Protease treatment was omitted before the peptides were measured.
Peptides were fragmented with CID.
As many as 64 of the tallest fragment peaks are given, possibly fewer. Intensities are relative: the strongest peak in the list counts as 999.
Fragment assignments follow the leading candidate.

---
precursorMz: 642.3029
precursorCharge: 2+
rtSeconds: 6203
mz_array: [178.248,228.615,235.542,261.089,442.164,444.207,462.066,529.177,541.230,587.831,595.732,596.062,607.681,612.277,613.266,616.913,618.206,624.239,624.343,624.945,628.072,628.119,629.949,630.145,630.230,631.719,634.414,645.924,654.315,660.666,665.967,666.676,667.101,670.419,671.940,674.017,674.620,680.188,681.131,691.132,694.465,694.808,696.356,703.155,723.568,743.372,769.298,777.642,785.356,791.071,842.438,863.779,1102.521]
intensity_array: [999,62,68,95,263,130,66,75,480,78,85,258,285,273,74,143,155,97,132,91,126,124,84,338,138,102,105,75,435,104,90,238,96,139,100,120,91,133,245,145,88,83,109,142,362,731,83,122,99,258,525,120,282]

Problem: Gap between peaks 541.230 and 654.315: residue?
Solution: The residue matching the gap of 113.085 is leucine or isoleucine (L/I), residue mass 113.084.

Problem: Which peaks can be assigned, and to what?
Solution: y3 +MEY 442.164; y4 +V 541.230; y5 +I 654.315; b4 444.207; b6 +WI 743.372; b7 +V 842.438; b9 +ME 1102.521; b5-H2O 612.277; b5-NH3 613.266

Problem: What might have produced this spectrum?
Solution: NTDLWIVMEY
Confidence: 99%

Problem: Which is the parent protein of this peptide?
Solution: Serine/threonine-protein kinase 3 (STK3, Q13188), residues 92 to 101; the same sequence is also encoded elsewhere (other genes: 1).

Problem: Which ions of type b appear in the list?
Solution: b4, b6, b7 and b9.

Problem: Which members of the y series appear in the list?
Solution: y3, y4 and y5.

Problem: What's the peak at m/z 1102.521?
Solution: What appears at m/z 1102.521 is b9, namely the first 9 residues (NTDLWIVME), charge 1+.